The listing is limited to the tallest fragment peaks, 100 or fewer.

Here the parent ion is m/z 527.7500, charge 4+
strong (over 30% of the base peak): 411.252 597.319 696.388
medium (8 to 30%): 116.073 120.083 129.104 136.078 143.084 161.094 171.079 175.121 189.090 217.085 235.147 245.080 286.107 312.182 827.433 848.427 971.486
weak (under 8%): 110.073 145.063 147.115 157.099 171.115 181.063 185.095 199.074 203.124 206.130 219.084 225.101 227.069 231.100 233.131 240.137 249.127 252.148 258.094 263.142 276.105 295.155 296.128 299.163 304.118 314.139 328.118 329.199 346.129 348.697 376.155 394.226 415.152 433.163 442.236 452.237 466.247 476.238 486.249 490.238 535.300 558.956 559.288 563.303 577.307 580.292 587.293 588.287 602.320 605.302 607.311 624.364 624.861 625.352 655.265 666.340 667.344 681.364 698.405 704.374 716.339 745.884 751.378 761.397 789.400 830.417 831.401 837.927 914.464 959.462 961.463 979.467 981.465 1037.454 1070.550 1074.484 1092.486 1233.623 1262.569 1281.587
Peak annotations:
| m/z | ion |
|---|---|
| 175.121 | y1 +R |
| 312.182 | y2 +H |
| 411.252 | y3 +V |
| 206.130 | y3 2+ |
| 597.319 | y5 +AD |
| 299.163 | y5 2+ |
| 696.388 | y6 +V |
| 348.697 | y6 2+ |
| 827.433 | y7 +M |
| 914.464 | y8 +S |
| 971.486 | y9 +G |
| 486.249 | y9 2+ |
| 1070.550 | y10 +V |
| 1233.623 | y11 +Y |
| 295.155 | y2-NH3 |
| 394.226 | y3-NH3 |
| 580.292 | y5-NH3 |
| 145.063 | a2 |
| 129.104 | int VG-CO |
| 157.099 | int VG |
| 171.115 | int VA |
| 219.084 | int SM |
| 235.147 | int YV-CO |
| 258.094 | int GSM-H2O |
| 263.142 | int YV |
| 276.105 | int GSM |
| 110.073 | immonium H |
| 136.078 | immonium Y |
Potential peptides:
#1 DGSAPYGARYVGSMVADVHR [90%]
Modified residues: none
Chemical formula: C90H138N28O29S
Theoretical neutral mass: 2106.9905 Da
Error: -9.3 ppm
Cleavages seen: 10 of 19
Observed mass: 2106.971 Da

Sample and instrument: Sample species: Homo sapiens. Peptides were fragmented with HCD.